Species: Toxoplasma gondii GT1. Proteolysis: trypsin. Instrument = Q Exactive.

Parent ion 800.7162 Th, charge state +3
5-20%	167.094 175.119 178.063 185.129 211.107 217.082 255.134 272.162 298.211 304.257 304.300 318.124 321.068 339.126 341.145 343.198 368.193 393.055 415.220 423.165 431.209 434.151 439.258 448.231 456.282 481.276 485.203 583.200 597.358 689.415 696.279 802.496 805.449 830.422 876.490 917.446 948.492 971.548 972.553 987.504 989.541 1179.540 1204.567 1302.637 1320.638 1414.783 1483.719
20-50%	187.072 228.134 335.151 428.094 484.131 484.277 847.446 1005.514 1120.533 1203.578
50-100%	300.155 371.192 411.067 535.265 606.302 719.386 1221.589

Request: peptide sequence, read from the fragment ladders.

The precursor ion (m/z 800.7162, charge 3+) has a neutral mass of 2399.127 Da.

Start at 19.018 (water plus a proton) and follow the y series from the C-terminus:
y1 175.119: +156.101 = R
y2 335.151: +160.032 = C(+57.02)
y3 448.231: +113.080 = L/I
y4 535.265: +87.034 = S
y5 606.302: +71.037 = A
y6 719.386: +113.084 = L/I
y7 847.446: +128.060 = Q
y8 948.492: +101.046 = T
y9 1005.514: +57.022 = G
y10 1120.533: +115.019 = D
y11 1221.589: +101.056 = T
y13 1483.719: +262.130 = a gap that could be V + Y
Whole peptide (MH+) minus the last y ion: 916.42 = an unassigned stretch

b ladder, starting at 1.007 for a proton, read from the N-terminus:
b? 187.072: +186.065 = a gap that could be W, or A + D, or E + G
b? 300.155: +113.083 = L/I
b? 371.192: +71.037 = A
b? 484.277: +113.085 = L/I
b? 597.358: +113.081 = L/I

The complement of y 1483.719 lies 320.06 from b 597.358: possibly C(+57.02) + C(+57.02)

Combined: <186.065>LALL<320.06><262.130>TDGTQLASLC[+57.0215]R. These steps give only the mass of each gap. Any L could be I.

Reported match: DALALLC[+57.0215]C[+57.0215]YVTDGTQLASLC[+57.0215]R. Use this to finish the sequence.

- DA: calculated 186.064, observed 186.065
- C[+57.0215]C[+57.0215]: calculated 320.061, observed 320.06
- YV: calculated 262.132, observed 262.130
Its calculated mass is 2399.128 Da, and the precursor gives 2399.127.

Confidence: very strong, 99%
Marked peaks:
mz,ion
175.119,y1
335.151,y2
448.231,y3
535.265,y4
606.302,y5
719.386,y6
847.446,y7
948.492,y8
1005.514,y9
1120.533,y10
1221.589,y11
1483.719,y13
187.072,b2
300.155,b3
371.192,b4
484.277,b5
597.358,b6
318.124,y2-NH3
431.209,y3-NH3
830.422,y7-NH3
415.220,y7-H2O^2
987.504,y9-H2O
1203.578,y11-H2O
1204.567,y11-NH3
1302.637,y12-H2O
272.162,a3
343.198,a4
456.282,a5
185.129,AL internal
217.082,TD internal
298.211,LAL internal
321.068,C[+57.0215]C[+57.0215] internal
434.151,LC[+57.0215]C[+57.0215] internal
484.131,C[+57.0215]C[+57.0215]Y internal
583.200,C[+57.0215]C[+57.0215]YV internal